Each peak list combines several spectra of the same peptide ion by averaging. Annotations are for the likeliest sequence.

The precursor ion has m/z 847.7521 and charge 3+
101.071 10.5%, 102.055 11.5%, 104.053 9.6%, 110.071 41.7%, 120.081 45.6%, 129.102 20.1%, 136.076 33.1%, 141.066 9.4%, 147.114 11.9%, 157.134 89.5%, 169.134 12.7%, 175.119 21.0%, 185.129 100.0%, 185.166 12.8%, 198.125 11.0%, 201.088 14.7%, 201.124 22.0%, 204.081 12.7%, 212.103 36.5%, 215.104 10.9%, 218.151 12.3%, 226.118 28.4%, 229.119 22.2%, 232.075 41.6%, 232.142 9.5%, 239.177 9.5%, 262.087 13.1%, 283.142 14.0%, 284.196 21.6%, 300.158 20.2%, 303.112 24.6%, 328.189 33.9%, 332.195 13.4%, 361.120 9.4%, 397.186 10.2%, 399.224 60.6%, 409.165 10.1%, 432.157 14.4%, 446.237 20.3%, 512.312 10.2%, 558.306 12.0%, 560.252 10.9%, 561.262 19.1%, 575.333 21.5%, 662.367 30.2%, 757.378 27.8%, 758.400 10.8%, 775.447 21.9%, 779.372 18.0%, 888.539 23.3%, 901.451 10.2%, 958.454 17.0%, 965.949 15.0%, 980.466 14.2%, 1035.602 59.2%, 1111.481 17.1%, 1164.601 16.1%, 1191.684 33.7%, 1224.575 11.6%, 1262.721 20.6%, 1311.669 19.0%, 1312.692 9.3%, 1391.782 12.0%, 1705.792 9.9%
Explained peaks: 147.114 = y1 | 218.151 = y2 | 332.195 = y3 | 446.237 = y4 | 561.262 = y5 | 757.378 = y7 | 901.451 = y9 | 958.454 = y10 | 185.129 = b2 | 284.196 = b3 | 129.102 = y1-H2O | 201.124 = y2-NH3 | 215.104 = y4-NH3^2+ | 157.134 = a2 | 283.142 = internal PQG | 397.186 = internal PQGN | 560.252 = internal PQGNY | 101.071 = Imm-Q | 104.053 = Imm-M | 120.081 = Imm-F | 136.076 = Imm-Y
Suggested sequence: ALVDIVPQGNYFLMGGSPVDNNAK and a sodium ion in place of a proton (+21.982 Da), position not fixed by the fragments
Estimated confidence: high, 90%
Source protein: D-xylose-binding periplasmic protein (xylF, P37387) | Protein's organism: Escherichia coli

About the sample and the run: The sample was prepared from Escherichia coli. Fragmentation type: HCD.